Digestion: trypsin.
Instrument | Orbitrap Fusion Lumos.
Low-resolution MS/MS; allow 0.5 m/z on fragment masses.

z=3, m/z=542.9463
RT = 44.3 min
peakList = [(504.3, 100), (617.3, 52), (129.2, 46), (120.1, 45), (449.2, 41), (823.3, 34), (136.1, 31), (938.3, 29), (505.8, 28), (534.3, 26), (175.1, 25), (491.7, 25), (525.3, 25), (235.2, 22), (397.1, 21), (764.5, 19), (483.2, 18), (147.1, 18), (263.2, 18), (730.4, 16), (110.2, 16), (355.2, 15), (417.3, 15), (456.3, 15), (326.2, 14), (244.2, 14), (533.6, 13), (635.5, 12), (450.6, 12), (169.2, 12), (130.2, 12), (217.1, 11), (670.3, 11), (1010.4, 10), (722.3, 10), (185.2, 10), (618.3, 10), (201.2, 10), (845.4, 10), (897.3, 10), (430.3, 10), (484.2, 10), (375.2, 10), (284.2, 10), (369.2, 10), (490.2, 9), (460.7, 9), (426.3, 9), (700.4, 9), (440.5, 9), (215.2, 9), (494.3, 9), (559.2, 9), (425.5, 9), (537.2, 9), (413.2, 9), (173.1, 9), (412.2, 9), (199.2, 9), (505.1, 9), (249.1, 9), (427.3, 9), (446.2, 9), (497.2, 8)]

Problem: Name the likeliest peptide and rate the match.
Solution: VKEHC[+57.0215]QDLISLER - 99%

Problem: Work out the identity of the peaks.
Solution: y1 (175.1); y3 (417.3); y4 (504.3); y5 (617.3); y6 (730.4); y11++ (700.4); y12++ (764.5); b4 (494.3); b7++ (449.2); b8++ (505.8); p-H2O+++ (537.2); H immonium (110.2); y4 iso1 (505.1); y5 iso1 (618.3)

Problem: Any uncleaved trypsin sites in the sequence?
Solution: Cleavage did not occur after K2; the total is 1.

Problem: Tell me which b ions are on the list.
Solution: b4, b7 and b8.

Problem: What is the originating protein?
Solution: Uncharacterized protein (SPN3US_0024, G5DEB7), residues 39 to 51.